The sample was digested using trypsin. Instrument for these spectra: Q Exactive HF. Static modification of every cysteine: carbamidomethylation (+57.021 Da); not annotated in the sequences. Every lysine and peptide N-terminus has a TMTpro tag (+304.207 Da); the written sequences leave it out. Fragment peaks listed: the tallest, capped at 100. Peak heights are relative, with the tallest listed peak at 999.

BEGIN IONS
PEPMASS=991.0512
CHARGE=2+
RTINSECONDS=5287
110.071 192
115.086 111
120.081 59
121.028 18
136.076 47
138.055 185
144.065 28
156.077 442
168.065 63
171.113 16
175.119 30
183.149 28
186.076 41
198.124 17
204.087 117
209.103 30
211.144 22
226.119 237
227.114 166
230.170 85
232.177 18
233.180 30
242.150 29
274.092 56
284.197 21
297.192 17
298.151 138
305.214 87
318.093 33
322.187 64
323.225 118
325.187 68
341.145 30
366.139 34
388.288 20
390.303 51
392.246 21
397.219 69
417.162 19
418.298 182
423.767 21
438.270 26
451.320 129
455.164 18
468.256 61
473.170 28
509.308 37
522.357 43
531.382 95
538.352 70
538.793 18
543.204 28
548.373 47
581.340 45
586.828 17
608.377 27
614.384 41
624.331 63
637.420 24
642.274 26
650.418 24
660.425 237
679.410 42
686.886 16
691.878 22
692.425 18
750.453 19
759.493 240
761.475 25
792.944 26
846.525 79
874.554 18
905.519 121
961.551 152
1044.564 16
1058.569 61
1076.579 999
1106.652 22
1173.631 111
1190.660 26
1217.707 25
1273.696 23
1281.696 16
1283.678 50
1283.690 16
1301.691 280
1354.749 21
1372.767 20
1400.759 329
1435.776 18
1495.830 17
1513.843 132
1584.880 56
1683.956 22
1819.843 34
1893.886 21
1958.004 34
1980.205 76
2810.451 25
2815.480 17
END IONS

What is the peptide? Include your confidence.
LLEVSDDPQVLAVAAH, 99%

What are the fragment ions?
110.071: imm H, 156.077: y(1), 171.113: int. AV, 198.124: int. PQ-28, 209.103: y(2)-18, 226.119: int. PQ, 227.114: y(2), 242.150: int. AVA, 284.197: int. VLA, 298.151: y(3), 305.214: whole tag, 318.093: int. SDD, 325.187: int. PQV, 341.145: int. DPQ, 390.303: a(1), 397.219: y(4), 417.162: int. VSDD, 418.298: b(1), 438.270: int. PQVL, 468.256: y(5), 509.308: int. PQVLA, 531.382: b(2), 581.340: y(6), 608.377: int. PQVLAV, 660.425: b(3), 759.493: b(4), 846.525: b(5), 905.519: y(9), 961.551: b(6), 1058.569: b(7)-18, 1076.579: b(7), 1173.631: b(8), 1273.696: a(9), 1283.678: b(9)-18, 1301.691: b(9), 1372.767: a(10), 1400.759: b(10), 1495.830: b(11)-18, 1513.843: b(11), 1584.880: b(12), 1683.956: b(13)

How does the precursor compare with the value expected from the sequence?
With a calculated m/z of 991.0499, the error comes to +1.3 ppm.

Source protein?
V-type proton ATPase subunit H (Atp6v1h, A0A8I5ZWI2), residues 397 to 412.

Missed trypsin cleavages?
Missed cleavages: none.

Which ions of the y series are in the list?
y1, y2, y3, y4, y5, y6 and y9.